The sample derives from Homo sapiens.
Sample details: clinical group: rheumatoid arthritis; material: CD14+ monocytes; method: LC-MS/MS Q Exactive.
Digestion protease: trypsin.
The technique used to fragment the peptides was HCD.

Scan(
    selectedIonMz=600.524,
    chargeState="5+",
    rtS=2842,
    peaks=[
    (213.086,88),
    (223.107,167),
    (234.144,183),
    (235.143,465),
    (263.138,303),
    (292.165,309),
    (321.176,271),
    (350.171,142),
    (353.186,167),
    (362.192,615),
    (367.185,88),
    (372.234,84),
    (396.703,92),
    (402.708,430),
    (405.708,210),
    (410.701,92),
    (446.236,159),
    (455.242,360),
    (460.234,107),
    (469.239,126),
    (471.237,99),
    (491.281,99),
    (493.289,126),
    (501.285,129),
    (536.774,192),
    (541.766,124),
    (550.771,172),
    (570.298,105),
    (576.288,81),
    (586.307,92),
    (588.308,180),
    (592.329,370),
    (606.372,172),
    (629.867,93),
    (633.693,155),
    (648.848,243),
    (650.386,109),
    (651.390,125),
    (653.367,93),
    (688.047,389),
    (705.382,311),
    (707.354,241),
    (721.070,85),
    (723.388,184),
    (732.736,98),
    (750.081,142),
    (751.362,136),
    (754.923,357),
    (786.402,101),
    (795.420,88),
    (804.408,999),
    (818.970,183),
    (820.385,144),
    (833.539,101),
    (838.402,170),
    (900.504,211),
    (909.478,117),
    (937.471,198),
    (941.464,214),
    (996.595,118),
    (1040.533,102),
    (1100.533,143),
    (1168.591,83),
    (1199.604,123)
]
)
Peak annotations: y2 = 234.14; y3 = 321.18; y5 = 491.28; y6 = 592.33; y7 = 707.35; y8 = 804.41; y8²⁺ = 402.71; y9 = 941.46; y9²⁺ = 471.24; y10 = 1040.53; y11 = 1168.59; y12²⁺ = 648.85; y14²⁺ = 754.92; y15²⁺ = 818.97; y16²⁺ = 900.50; y17³⁺ = 633.69; y18³⁺ = 688.05; y19³⁺ = 721.07; y20³⁺ = 750.08; b3 = 372.23; b5 = 588.31; b7 = 838.40; b8 = 937.47; b8²⁺ = 469.24; b9 = 1100.53; b9²⁺ = 550.77; b10 = 1199.60; b13²⁺ = 795.42; y8-H2O = 786.40; y11-NH3²⁺ = 576.29; b5-H2O = 570.30; b6-H2O²⁺ = 367.19; b7-H2O = 820.39; b7-H2O²⁺ = 410.70; b8-H2O²⁺ = 460.23; b9-H2O²⁺ = 541.77; a8 = 909.48; internal PD = 213.09; internal VY-CO = 235.14; internal VY = 263.14; internal YK = 292.17; internal YSV = 350.17; internal KQVH = 493.29
Potential peptides:
1. SRKESYSVYVYKVLKQVHPDTGISSK, 99%
Modified residues: none | Intensity explained: 70% | Order taken from the database: S1-K3, E4-S5, G22-I23, S25-K26